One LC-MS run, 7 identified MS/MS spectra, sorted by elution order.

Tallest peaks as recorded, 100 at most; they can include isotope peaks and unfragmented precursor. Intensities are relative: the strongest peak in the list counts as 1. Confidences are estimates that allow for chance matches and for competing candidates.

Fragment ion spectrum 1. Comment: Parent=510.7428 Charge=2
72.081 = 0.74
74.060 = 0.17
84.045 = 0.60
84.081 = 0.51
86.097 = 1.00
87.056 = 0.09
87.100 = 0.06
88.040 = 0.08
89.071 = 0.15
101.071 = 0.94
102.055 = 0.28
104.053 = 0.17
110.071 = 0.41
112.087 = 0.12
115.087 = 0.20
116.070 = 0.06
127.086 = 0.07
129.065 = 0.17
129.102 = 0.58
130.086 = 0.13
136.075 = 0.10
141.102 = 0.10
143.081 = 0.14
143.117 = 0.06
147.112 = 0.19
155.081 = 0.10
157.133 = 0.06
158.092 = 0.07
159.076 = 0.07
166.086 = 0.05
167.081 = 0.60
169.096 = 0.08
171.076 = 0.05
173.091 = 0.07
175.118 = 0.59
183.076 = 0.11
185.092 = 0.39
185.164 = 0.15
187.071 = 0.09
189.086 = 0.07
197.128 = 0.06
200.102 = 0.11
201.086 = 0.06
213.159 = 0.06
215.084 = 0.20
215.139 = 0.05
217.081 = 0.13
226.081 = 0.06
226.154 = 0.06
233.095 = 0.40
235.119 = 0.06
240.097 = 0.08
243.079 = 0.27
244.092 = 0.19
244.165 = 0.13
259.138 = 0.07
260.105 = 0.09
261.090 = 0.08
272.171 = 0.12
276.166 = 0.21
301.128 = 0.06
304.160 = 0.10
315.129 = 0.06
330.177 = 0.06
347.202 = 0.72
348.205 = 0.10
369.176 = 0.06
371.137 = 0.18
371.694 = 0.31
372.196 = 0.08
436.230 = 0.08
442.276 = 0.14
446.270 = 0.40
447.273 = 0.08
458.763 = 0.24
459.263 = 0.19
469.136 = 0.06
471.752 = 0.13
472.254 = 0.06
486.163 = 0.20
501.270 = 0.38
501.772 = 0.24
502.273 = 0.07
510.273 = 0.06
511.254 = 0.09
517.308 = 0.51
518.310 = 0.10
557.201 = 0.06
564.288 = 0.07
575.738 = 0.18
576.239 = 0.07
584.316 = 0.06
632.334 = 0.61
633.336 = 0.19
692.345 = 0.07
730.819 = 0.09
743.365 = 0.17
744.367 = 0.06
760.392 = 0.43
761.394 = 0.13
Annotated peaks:
175.118 → y(1)
276.166 → y(2)
347.202 → y(3)
446.270 → y(4)
517.308 → y(5)
632.334 → y(6)
760.392 → y(7)
261.090 → b(2)
158.092 → y(1)-NH3
259.138 → y(2)-NH3
330.177 → y(3)-NH3
743.365 → y(7)-NH3
371.694 → y(7)-H2O++
243.079 → b(2)-H2O
371.137 → b(3)-H2O
486.163 → b(4)-H2O
557.201 → b(5)-H2O
102.055 → a(1)
233.095 → a(2)
315.129 → int. QDA
72.081 → imm. V
74.060 → imm. T
84.045 → imm. E-H2O
88.040 → imm. D
101.071 → imm. Q
104.053 → imm. M
112.087 → imm. R-NH3
348.205 → y(3) isotope
372.196 → y(7)-H2O++ isotope
447.273 → y(4) isotope
518.310 → y(5) isotope
633.336 → y(6) isotope
744.367 → y(7)-NH3 isotope
761.394 → y(7) isotope
First choice: EMQDAVATR (prob. 99%)
PTMs: none; Order not shown by the fragments: E1-M2
Apparently also in the isolation window: LREANQQQQFNR (3+, m/z 511.26): y(3) 436.230, y(4) 564.288, b(5) 584.316, y(5) 692.345

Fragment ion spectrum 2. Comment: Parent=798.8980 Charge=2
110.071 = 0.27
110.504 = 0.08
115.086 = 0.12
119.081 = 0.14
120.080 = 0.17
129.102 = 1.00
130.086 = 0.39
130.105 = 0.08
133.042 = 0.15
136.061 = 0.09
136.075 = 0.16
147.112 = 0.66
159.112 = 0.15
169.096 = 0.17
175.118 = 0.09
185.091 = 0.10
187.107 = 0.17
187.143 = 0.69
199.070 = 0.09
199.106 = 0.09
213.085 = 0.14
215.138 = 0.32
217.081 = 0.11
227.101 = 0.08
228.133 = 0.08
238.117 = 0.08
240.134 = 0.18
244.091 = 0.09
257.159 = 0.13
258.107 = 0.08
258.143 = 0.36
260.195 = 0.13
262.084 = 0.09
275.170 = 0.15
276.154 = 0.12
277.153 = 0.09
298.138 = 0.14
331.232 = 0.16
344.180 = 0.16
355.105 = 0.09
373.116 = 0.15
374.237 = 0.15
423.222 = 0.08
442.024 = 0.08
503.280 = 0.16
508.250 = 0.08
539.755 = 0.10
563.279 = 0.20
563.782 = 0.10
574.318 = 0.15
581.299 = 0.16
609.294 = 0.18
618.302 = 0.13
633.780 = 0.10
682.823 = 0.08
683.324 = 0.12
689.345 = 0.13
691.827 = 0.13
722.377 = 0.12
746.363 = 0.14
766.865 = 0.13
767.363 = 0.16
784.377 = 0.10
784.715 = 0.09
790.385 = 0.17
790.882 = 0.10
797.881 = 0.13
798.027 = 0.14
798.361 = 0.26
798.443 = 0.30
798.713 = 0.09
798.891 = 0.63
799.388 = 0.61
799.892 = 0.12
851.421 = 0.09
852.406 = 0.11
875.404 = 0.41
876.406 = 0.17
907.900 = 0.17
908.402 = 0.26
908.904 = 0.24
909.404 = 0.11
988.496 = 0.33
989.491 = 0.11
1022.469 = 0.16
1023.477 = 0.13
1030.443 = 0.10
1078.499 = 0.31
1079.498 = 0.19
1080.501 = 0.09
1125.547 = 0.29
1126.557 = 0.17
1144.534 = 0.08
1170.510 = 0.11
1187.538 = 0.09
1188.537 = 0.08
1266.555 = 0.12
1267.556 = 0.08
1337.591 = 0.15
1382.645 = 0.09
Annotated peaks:
147.112 → y(1)
260.195 → y(2)
331.232 → y(3)
503.280 → y(5)
746.363 → y(7)
875.404 → y(8)
988.496 → y(9)
1125.547 → y(10)
563.279 → y(10)++
1382.645 → y(12)
691.827 → y(12)++
215.138 → b(2)
344.180 → b(3)
609.294 → b(5)
722.377 → b(6)
851.421 → b(7)
1266.555 → b(11)
633.780 → b(11)++
1337.591 → b(12)
129.102 → y(1)-H2O
130.086 → y(1)-NH3
618.302 → y(11)-H2O++
682.823 → y(12)-H2O++
187.143 → a(2)
581.299 → a(5)
790.385 → p-NH3++
798.891 → p++
244.091 → int. EN
258.107 → int. EQ
508.250 → int. IEQH
110.071 → imm. H
130.105 → y(1)-H2O isotope
563.782 → y(10)++ isotope
683.324 → y(12)-H2O++ isotope
790.882 → p-NH3++ isotope
799.388 → p++ isotope
799.892 → p++ 2nd isotope
876.406 → y(8) isotope
989.491 → y(9) isotope
1126.557 → y(10) isotope
1267.556 → b(11) isotope
First choice: TIEQHIENEGDALK (prob. 99%)
PTMs: none; Order not shown by the fragments: T1-I2, N8-E9, G10-D11

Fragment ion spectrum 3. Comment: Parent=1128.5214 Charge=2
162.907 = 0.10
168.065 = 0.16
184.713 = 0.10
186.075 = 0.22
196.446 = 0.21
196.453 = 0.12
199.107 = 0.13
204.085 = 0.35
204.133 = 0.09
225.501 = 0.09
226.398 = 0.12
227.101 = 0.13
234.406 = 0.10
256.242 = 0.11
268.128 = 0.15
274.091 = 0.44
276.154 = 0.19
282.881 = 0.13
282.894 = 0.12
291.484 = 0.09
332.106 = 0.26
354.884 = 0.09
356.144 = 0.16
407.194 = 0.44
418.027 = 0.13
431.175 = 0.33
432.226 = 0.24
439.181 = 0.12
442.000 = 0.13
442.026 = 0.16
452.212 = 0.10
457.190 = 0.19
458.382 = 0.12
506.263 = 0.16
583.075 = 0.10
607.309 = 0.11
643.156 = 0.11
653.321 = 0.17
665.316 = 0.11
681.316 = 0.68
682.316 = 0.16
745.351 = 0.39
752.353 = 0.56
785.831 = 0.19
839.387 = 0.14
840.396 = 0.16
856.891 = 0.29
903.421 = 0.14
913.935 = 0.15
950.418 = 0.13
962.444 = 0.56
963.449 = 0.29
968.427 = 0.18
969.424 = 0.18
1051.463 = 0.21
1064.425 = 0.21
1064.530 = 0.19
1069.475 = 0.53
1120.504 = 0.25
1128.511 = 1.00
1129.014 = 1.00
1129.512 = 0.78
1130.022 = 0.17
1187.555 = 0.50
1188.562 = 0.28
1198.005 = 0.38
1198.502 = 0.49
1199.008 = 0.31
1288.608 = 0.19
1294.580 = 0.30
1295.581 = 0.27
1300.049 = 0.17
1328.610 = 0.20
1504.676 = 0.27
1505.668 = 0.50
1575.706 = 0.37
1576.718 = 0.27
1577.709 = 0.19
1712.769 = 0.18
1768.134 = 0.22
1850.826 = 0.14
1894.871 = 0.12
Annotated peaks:
276.154 → y(2)
407.194 → y(3)
506.263 → y(4)
607.309 → y(5)
962.444 → y(8)
1187.555 → y(10)
1288.608 → y(11)
1504.676 → y(13)
1575.706 → y(14)
1712.769 → y(15)
856.891 → y(15)++
332.106 → b(3)
431.175 → b(4)
681.316 → b(6)
752.353 → b(7)
839.387 → b(8)
968.427 → b(9)
1069.475 → b(10)
1294.580 → b(12)
950.418 → b(9)-H2O
1051.463 → b(10)-H2O
653.321 → a(6)
1128.511 → p++
199.107 → int. TP
227.101 → int. PE
356.144 → int. PEE
452.212 → int. PQPE
457.190 → int. PEET
682.316 → b(6) isotope
963.449 → y(8) isotope
969.424 → b(9) isotope
1129.014 → p++ isotope
1129.512 → p++ 2nd isotope
1130.022 → p++ 3rd isotope
1188.562 → y(10) isotope
1295.581 → b(12) isotope
1576.718 → y(14) isotope
1577.709 → y(14) 2nd isotope
First choice: SDEVLHASETPQPEETVMEK (prob. 99%)
PTMs: none; Order not shown by the fragments: S1-E3, P11-Q12, P13-E15, E19-K20

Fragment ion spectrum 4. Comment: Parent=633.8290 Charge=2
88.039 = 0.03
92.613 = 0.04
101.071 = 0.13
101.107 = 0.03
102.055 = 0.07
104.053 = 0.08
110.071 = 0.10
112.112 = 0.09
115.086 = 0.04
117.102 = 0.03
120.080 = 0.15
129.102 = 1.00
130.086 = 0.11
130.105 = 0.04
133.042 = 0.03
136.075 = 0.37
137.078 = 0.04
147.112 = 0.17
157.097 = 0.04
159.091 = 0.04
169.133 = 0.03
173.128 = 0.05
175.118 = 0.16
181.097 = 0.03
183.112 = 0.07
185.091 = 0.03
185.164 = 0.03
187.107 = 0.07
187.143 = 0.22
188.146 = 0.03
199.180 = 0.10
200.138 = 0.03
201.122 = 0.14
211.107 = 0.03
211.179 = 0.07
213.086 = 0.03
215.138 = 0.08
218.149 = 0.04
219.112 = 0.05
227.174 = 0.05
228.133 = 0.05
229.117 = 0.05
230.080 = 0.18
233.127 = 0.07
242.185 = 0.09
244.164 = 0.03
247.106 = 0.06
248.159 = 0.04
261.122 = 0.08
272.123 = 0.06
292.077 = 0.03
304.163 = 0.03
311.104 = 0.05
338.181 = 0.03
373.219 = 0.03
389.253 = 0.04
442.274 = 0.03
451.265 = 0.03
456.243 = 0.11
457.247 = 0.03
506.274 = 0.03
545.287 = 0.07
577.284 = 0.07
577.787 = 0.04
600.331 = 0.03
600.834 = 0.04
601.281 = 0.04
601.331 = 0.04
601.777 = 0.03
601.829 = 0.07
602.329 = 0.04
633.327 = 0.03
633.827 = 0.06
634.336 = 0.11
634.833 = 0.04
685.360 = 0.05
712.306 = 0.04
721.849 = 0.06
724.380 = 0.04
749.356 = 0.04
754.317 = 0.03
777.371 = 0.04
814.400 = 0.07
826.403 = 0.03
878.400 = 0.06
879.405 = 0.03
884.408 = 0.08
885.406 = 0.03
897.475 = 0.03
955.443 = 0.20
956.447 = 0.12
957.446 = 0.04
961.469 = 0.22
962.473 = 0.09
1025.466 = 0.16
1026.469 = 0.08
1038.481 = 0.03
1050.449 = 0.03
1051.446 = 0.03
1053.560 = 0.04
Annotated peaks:
175.118 → y(1)
506.274 → y(4)
749.356 → y(6)
878.400 → y(7)
1025.466 → y(8)
577.284 → y(9)++
242.185 → b(2)
389.253 → b(3)
442.274 → y(4)-CH4SO
685.360 → y(6)-CH4SO
814.400 → y(7)-CH4SO
961.469 → y(8)-CH4SO
545.287 → y(9)-CH4SO++
601.829 → p-CH4SO++
633.827 → p++
101.107 → imm. K
102.055 → imm. E
104.053 → imm. M
120.080 → imm. F
577.787 → y(9)++ isotope
602.329 → p-CH4SO++ isotope
879.405 → y(7) isotope
962.473 → y(8)-CH4SO isotope
1026.469 → y(8) isotope
First choice: LKFENELAM[Oxidation]R (prob. 90%)
PTMs: oxidation on M9; Order not shown by the fragments: N5-E6, L7-M9

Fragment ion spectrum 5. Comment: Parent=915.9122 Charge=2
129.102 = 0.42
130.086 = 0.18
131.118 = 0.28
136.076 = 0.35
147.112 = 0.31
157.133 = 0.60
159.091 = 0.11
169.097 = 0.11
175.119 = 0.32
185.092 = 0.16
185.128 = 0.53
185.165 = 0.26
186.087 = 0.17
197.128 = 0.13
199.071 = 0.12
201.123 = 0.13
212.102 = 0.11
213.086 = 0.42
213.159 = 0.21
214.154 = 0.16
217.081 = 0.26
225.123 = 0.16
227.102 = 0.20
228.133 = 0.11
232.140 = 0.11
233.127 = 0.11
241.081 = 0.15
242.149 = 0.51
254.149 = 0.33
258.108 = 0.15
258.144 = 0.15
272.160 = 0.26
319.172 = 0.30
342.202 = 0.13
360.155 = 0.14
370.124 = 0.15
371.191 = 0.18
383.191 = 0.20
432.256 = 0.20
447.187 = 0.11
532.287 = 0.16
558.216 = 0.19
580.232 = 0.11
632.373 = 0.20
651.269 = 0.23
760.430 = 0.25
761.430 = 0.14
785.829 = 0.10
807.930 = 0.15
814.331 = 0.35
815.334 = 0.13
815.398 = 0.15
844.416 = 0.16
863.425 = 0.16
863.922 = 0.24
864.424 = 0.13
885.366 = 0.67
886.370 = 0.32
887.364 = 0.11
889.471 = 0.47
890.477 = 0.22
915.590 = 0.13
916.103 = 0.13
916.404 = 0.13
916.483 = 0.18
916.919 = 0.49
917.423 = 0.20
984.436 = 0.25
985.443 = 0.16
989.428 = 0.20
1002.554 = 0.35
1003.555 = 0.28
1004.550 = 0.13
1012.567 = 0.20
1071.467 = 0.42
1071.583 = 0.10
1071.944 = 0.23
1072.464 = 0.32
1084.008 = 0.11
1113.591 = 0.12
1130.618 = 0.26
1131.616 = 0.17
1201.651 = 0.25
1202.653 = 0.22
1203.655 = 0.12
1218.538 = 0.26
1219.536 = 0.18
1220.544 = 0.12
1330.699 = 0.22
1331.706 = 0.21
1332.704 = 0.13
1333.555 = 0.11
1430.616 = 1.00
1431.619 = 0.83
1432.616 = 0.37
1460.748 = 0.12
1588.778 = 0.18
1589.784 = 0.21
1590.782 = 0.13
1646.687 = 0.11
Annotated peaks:
175.119 → y(1)
580.232 → y(4)
651.269 → y(5)
814.331 → y(6)
885.366 → y(7)
984.436 → y(8)
1071.467 → y(9)
1218.538 → y(10)
1333.555 → y(11)
1430.616 → y(12)
1646.687 → y(14)
185.128 → b(2)
272.160 → b(3)
254.149 → b(3)-H2O
383.191 → b(4)-H2O
157.133 → a(2)
258.144 → int. SVA
360.155 → int. PDF
447.187 → int. PDFS
136.076 → imm. Y
815.334 → y(6) isotope
886.370 → y(7) isotope
985.443 → y(8) isotope
1072.464 → y(9) isotope
1219.536 → y(10) isotope
1220.544 → y(10) 2nd isotope
1431.619 → y(12) isotope
1432.616 → y(12) 2nd isotope
First choice: AISEPDFSVAYANMC[Carbamidomethyl]R (prob. 99%)
PTMs: carbamidomethylation on C15; Order not shown by the fragments: A1-I2, N13-C15
Apparently also in the isolation window: LQEEEAQLEQSLLSGR (2+, m/z 915.47): y(2) 232.140, b(2) 242.149, y(3) 319.172, b(3) 371.191, y(4) 432.256, y(6) 632.373, y(7) 760.430, y(8) 889.471, y(9) 1002.554, y(10) 1130.618, y(11) 1201.651, y(12) 1330.699, y(14) 1588.778

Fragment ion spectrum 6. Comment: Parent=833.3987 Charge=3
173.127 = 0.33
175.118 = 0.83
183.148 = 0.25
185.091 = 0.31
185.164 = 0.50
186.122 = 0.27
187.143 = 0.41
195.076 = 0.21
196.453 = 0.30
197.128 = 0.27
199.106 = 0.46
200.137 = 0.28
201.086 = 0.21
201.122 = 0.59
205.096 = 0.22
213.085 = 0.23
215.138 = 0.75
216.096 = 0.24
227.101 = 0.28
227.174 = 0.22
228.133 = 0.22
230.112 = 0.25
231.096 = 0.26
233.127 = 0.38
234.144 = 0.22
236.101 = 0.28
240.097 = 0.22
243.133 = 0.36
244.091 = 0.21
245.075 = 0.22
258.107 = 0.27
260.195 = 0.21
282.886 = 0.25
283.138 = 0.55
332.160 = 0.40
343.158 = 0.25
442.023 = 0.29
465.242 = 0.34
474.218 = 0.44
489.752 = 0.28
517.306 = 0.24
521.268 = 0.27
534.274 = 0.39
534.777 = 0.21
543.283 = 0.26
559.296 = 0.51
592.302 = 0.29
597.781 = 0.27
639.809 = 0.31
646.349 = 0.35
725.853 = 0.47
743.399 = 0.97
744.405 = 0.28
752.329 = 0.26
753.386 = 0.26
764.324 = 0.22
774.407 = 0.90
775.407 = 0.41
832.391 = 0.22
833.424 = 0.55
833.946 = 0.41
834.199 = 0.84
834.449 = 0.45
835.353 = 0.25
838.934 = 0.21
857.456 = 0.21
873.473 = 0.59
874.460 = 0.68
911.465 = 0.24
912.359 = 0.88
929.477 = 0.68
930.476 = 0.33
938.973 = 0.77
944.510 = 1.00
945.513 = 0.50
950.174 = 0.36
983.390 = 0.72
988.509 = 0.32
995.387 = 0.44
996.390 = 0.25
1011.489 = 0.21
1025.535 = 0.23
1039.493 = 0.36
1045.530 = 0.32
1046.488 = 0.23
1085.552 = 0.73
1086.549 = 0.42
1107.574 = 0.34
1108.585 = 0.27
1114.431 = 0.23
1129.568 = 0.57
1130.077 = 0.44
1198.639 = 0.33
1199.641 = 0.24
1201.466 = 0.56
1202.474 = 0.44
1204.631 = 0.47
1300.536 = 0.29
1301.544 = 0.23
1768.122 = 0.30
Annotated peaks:
175.118 → y(1)
521.268 → y(5)
592.302 → y(6)
752.329 → y(7)
912.359 → y(8)
983.390 → y(9)
1114.431 → y(10)
1201.466 → y(11)
1300.536 → y(12)
543.283 → b(5)
743.399 → b(7)
1085.552 → b(11)
1198.639 → b(12)
534.274 → b(11)-H2O++
230.112 → int. ATG
343.158 → int. PSSA
534.777 → b(11)-H2O++ isotope
744.405 → b(7) isotope
1086.549 → b(11) isotope
1199.641 → b(12) isotope
1202.474 → y(11) isotope
1301.544 → y(12) isotope
First choice: RSALDSLPSSAIVSMAC[Carbamidomethyl]C[Carbamidomethyl]ATGSTR (prob. 99%)
PTMs: carbamidomethylation on C17 and carbamidomethylation on C18; Order not shown by the fragments: R1-D5, S6-L7, P8-A11, T20-T23

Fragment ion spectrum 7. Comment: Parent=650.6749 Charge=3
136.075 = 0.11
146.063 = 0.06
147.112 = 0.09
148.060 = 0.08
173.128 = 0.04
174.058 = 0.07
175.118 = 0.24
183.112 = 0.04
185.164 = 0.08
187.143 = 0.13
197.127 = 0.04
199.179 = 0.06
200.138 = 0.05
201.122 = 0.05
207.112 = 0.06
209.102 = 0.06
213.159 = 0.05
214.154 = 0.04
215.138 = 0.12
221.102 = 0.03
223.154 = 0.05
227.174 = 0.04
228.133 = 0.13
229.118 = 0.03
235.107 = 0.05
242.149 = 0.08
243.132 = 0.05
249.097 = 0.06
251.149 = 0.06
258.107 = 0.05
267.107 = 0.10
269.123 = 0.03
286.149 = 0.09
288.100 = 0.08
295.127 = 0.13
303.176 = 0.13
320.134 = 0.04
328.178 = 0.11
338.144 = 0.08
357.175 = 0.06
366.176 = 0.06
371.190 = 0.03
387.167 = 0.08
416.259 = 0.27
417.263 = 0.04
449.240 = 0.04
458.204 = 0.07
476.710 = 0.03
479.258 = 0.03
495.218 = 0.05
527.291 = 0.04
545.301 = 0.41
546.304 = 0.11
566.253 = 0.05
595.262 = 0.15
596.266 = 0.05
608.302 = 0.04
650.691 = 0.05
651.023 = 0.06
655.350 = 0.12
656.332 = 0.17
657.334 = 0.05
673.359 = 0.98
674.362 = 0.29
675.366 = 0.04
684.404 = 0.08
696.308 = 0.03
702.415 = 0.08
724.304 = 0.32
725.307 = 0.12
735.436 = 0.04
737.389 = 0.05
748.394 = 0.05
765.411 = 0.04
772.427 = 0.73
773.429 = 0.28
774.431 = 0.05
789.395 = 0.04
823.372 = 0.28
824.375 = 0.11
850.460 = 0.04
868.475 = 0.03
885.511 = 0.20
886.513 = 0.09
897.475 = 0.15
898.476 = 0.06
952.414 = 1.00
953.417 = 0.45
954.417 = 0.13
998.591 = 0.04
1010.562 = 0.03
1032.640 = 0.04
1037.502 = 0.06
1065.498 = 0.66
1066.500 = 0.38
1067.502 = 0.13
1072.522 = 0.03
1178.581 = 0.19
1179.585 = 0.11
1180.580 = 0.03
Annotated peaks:
175.118 → y(1)
303.176 → y(2)
416.259 → y(3)
545.301 → y(4)
673.359 → y(5)
772.427 → y(6)
885.511 → y(7)
998.591 → y(8)
174.058 → b(1)
288.100 → b(2)
387.167 → b(3)
458.204 → b(4)
595.262 → b(5)
724.304 → b(6)
823.372 → b(7)
952.414 → b(8)
476.710 → b(8)++
1065.498 → b(9)
1178.581 → b(10)
286.149 → y(2)-NH3
527.291 → y(4)-H2O
655.350 → y(5)-H2O
656.332 → y(5)-NH3
328.178 → y(5)-H2O++
146.063 → a(1)
696.308 → a(6)
1037.502 → a(9)
185.164 → int. LV-CO
199.179 → int. LL-CO
200.138 → int. VQ-CO
201.122 → int. EV-CO
209.102 → int. AH
213.159 → int. LV
214.154 → int. IQ-CO
215.138 → int. EL-CO
227.174 → int. LL
228.133 → int. VQ
229.118 → int. EV
242.149 → int. IQ
243.132 → int. EL
249.097 → int. HE-H2O
258.107 → int. QE
267.107 → int. HE
320.134 → int. AHE-H2O
338.144 → int. AHE
357.175 → int. VQE
366.176 → int. HEV
371.190 → int. QEI
495.218 → int. HEVE
417.263 → y(3) isotope
546.304 → y(4) isotope
596.266 → b(5) isotope
657.334 → y(5)-NH3 isotope
674.362 → y(5) isotope
675.366 → y(5) 2nd isotope
725.307 → b(6) isotope
773.429 → y(6) isotope
774.431 → y(6) 2nd isotope
824.375 → b(7) isotope
886.513 → y(7) isotope
953.417 → b(8) isotope
954.417 → b(8) 2nd isotope
1066.500 → b(9) isotope
1067.502 → b(9) 2nd isotope
1179.585 → b(10) isotope
1180.580 → b(10) 2nd isotope
First choice: [Acetyl]-MNVAHEVELLVQEIQR (prob. 99%)
PTMs: acetylation on the N-terminus; Order not shown by the fragments: none

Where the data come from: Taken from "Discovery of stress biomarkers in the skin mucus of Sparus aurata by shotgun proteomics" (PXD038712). Taxonomy: Sparus aurata. Recorded for this sample: material: skin mucus; treatment: hypoxia. Proteolysis was carried out with trypsin. Data were collected on Q Exactive.